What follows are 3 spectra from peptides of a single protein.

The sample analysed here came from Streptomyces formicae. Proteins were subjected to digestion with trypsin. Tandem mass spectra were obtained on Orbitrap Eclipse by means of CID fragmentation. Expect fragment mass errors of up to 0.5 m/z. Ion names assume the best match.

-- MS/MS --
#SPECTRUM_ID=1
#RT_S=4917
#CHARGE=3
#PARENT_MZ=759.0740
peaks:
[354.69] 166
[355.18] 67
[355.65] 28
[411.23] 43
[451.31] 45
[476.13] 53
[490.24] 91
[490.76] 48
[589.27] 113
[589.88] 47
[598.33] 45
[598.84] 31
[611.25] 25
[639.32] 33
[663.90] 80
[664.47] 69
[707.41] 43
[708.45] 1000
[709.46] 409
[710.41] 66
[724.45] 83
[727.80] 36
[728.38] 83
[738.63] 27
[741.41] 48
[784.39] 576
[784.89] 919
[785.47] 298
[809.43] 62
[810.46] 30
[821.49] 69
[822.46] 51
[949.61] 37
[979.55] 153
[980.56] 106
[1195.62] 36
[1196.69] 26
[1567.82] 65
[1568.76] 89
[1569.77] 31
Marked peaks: y3(2+) = 354.69, y4(2+) = 411.23, y1 = 451.31, b3 = 476.13, b8(2+) = 490.24, b10-H2O(2+) = 589.27, b10(2+) = 598.33, y2 = 611.25, b4 = 639.32, b11(2+) = 663.90, y3 = 708.45, y3 isotope = 709.46, b12(2+) = 727.80, b13(2+) = 784.89, b6 = 809.43, b6 isotope = 810.46, y4 = 821.49, y5 = 949.61, b8 = 979.55, b8 isotope = 980.56, b10 = 1195.62, b10 isotope = 1196.69, b13 = 1567.82
Proposed peptides:
#1 (tmtpro)-GGGYGLGISEMQLPC(cam)K(tmtpro) 99%

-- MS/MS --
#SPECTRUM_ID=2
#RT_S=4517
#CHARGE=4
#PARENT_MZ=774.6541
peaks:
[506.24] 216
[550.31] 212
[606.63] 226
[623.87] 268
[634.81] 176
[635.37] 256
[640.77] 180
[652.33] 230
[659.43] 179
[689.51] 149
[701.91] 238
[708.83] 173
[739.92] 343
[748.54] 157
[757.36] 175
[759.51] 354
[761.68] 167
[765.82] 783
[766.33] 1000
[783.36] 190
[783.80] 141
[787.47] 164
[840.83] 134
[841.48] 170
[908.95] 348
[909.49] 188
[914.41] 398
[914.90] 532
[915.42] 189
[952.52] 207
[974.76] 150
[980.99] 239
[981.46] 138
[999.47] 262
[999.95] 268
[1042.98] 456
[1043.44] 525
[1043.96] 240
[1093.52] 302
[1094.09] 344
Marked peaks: b6(2+) = 506.24, y6(2+) or b7(2+) = 550.31, b9(2+) = 634.81, b3 = 659.43, y9(2+) = 701.91, b10(2+) = 708.83, b11(2+) = 766.33, y10(2+) = 783.36, y11(2+) = 840.83, y4 = 841.48, y12(2+) = 914.90, y5-H2O = 952.52, y14(2+) = 999.95, y15(2+) = 1043.44, y16(2+) = 1093.52
Proposed peptides:
#1 (tmtpro)-QILNHTSGIFDYSTDEEFSRK(tmtpro) 99%

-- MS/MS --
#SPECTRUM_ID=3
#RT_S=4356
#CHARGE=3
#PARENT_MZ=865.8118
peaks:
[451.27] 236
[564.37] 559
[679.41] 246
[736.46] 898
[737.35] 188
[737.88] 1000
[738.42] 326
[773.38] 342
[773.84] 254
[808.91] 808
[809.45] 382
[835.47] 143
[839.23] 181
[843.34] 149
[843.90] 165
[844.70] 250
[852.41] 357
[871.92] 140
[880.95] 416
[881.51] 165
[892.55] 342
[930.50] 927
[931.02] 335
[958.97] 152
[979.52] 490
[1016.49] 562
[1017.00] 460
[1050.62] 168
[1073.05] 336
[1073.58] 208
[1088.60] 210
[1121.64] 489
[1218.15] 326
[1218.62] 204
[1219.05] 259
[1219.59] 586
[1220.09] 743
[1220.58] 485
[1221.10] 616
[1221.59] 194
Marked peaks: y1 = 451.27, y2 = 564.37, y3 = 679.41, y4 = 736.46, y4 isotope = 737.35, b7(2+) = 737.88, b8(2+) = 773.38, b9(2+) = 808.91, y5 = 835.47, b10-H2O(2+) = 843.34, b10(2+) = 852.41, b11-H2O(2+) = 871.92, b11(2+) = 880.95, y6 = 892.55, b12(2+) = 930.50, b13(2+) = 958.97, y7 = 979.52, b14(2+) = 1016.49, y8 = 1050.62, b15(2+) = 1073.05, y15(2+) = 1088.60, y9 = 1121.64, y10-H2O = 1218.62
Proposed peptides:
#1 (tmtpro)-DK(tmtpro)YGTWDAASGVGDLK(tmtpro) 99%

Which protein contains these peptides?
D-alanyl-D-alanine carboxypeptidase (KY5_2768c, A0A291Q8D9).

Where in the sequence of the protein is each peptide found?
DKYGTWDAASGVGDLK (68-83), QILNHTSGIFDYSTDEEFSRK (145-165), GGGYGLGISEMQLPCK (323-338).

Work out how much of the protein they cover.
Coverage 14% (53/392 residues).